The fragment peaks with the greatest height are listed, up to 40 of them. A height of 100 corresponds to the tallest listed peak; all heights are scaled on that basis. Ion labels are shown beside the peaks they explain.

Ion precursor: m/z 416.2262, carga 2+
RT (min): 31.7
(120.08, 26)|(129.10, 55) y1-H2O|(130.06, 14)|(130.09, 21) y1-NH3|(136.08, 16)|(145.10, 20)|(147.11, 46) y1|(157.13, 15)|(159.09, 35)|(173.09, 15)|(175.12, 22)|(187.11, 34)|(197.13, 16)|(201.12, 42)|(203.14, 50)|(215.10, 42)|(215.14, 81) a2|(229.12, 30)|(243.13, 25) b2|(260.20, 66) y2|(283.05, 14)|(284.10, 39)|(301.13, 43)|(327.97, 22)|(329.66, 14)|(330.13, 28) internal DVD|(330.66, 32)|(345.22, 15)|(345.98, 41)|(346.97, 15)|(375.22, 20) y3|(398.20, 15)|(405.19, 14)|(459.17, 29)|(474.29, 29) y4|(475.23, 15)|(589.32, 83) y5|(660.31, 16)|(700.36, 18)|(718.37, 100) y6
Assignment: IEDVDLK (prob. 0.99)
Molecular formula: C36H62N8O14; Theoretical neutral mass: 830.4385 Da; Precursor error: -0.8 ppm; Bonds covered: 6 of 6; Protein: DNA, SC038 (AO090038000016, Q2U3I9); Precursor neutral mass: 830.438 Da; Residues the ladder does not order: none

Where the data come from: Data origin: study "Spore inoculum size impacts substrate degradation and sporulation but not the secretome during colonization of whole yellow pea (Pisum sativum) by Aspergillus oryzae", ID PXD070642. Species in the dataset: Lathyrus oleraceus and Aspergillus oryzae RIB40. Conditions of this sample: material: aqueous extract of colonized pea; time: 7 days; medium: whole yellow pea (solid-state fermentation). Proteins were proteolysed with trypsin. The instrument used was Orbitrap Exploris 480.